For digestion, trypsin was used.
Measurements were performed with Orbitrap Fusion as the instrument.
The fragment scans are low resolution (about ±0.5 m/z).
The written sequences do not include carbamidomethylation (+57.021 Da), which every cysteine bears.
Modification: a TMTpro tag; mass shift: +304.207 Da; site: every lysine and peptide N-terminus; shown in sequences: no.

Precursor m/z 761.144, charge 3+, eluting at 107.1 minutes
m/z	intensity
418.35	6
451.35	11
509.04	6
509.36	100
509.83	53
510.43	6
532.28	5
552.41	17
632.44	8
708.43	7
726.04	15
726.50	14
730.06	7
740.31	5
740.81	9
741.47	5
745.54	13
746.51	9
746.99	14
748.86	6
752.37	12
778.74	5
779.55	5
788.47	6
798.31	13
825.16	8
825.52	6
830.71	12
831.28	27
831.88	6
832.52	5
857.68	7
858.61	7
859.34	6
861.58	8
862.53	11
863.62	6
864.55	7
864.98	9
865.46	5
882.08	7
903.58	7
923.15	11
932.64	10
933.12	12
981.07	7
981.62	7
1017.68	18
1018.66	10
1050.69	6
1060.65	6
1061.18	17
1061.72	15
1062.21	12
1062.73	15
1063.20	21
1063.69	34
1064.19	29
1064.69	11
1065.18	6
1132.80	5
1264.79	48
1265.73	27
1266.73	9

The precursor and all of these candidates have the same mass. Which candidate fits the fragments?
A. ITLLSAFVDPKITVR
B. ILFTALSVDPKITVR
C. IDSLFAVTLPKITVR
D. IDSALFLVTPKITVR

(A)

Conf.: 0.99
Identified fragments: b1 = 418.35, y6++ = 509.36, b3 = 632.44, b4 = 745.54, y12++ = 825.52, y13++ = 882.08, y14++ = 932.64, y6 = 1017.68, y6 M+1 = 1018.66, b7 = 1050.69, y7 = 1132.80, b9 = 1264.79, b9 M+1 = 1265.73